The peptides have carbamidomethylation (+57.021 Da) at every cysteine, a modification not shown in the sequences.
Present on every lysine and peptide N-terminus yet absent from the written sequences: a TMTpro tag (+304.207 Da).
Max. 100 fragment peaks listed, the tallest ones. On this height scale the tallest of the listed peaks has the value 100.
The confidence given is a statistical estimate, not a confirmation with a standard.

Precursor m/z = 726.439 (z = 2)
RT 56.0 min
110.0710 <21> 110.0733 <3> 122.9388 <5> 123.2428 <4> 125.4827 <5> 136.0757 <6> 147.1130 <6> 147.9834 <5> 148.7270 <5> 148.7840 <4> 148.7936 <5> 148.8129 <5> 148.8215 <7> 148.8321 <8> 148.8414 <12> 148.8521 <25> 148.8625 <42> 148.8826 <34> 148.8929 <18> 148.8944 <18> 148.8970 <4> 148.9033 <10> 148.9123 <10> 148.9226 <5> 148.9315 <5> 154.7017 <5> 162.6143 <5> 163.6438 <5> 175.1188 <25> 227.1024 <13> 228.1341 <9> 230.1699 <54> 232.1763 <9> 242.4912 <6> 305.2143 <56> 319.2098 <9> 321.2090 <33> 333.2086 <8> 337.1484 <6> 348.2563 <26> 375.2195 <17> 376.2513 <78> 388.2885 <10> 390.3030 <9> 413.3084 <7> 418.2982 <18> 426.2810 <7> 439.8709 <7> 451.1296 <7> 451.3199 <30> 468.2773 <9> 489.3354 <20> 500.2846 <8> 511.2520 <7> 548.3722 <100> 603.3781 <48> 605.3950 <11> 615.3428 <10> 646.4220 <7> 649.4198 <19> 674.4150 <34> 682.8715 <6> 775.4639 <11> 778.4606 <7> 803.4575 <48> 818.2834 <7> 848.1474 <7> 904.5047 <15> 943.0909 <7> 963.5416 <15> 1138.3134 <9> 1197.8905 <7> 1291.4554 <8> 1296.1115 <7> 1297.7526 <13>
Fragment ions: 451.3199 is y1 | 548.3722 is y2 | 649.4198 is y3 | 778.4606 is y4 | 963.5416 is y6 | 376.2513 is b1 | 489.3354 is b2 | 603.3781 is b3 | 674.4150 is b4 | 803.4575 is b5 | 904.5047 is b6 | 348.2563 is a1 | 646.4220 is a4 | 775.4639 is a5 | 305.2143 is tag ion
Best match: ALNAETPK
ID confidence: 0.99
Mods: only the fixed ones
Calculated monoisotopic mass: 1450.8641 Da
Matched intensity: 44%
Cleavages seen: 7 of 7
Source protein: 7SK snRNA methylphosphate capping enzyme (Mepce, Q8K3A9)
Position in protein: 183-190
Taxon: Mus musculus
Precursor neutral mass: 1450.863 Da
Stretches of unproven order: none

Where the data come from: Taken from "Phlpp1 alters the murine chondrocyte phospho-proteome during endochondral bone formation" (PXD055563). Species: Mus musculus. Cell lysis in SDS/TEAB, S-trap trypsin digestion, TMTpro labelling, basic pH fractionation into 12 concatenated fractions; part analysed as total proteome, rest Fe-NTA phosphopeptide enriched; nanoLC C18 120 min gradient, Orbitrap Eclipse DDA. Conditions of this sample: material: chondrocytes; extract: total protein (unenriched); fraction: 06. Cleavage enzyme: trypsin.